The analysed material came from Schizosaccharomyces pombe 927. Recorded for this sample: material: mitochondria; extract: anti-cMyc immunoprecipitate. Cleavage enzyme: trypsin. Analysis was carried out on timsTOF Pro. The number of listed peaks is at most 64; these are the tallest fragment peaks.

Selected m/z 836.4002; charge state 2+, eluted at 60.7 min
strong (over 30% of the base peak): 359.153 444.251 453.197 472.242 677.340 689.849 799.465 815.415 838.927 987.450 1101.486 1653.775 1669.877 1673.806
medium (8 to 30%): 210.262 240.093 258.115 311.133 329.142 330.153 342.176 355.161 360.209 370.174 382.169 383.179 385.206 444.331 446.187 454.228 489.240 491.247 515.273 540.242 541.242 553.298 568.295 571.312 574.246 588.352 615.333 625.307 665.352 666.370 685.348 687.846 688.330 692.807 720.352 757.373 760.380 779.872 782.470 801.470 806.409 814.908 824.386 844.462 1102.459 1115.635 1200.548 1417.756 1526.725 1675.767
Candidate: SVGDIVNYM[Oxidation]SVDTQK
Probability correct: 0.99
Mods: oxidation on M9; Formula: C70H114N18O27S; Precursor mass error: +2.2 ppm; Share of listed intensity explained: 31%; Cleavages seen: 7 of 14; Protein: ATP-binding cassette transporter abc2 (abc2, Q10185); Organism: Schizosaccharomyces pombe; Measured neutral mass: 1670.786 Da
Matched peaks:
- 472.242: b5
- 1101.486: y9
- 987.450: y8
- 677.340: y6
- 359.153: b4
- 824.386: y7
- 571.312: b6
- 454.228: b5-18
- 685.348: b7
- 760.380: y7-64
- 553.298: b6-18
- 385.206: internal VGDI
- 1200.548: y10
- 491.247: y4